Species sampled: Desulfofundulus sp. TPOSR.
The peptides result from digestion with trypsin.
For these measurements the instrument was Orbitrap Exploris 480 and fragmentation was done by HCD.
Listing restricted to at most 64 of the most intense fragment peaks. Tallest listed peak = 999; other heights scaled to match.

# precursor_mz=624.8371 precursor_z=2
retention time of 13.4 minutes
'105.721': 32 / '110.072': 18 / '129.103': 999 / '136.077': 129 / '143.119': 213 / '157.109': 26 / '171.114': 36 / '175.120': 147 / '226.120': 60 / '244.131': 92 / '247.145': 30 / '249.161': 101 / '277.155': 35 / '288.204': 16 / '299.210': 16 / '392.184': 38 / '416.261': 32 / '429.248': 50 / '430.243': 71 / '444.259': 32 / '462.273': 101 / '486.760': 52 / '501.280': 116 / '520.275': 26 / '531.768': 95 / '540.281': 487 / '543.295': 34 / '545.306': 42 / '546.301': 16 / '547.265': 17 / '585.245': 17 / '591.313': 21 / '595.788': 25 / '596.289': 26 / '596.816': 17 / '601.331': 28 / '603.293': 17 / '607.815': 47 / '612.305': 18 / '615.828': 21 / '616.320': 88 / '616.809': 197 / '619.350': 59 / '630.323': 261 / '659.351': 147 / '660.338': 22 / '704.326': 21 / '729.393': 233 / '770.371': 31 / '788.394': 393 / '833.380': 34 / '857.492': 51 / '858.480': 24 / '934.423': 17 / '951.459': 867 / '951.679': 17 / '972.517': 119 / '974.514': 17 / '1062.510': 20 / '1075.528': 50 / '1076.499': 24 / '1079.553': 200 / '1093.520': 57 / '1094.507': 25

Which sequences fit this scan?
YLDKVEAPASR
Probability correct: 0.99

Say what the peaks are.
136.077: imm Y, 157.109: y1-H2O, 175.120: y1, 249.161: a2, 277.155: b2, 392.184: b3, 429.248: y8 2+, 430.243: y4, 486.760: y9 2+, 501.280: y5, 520.275: b4, 615.828: p-H2O 2+, 616.320: p-NH3 2+, 619.350: b5, 630.323: y6, 729.393: y7, 857.492: y8, 972.517: y9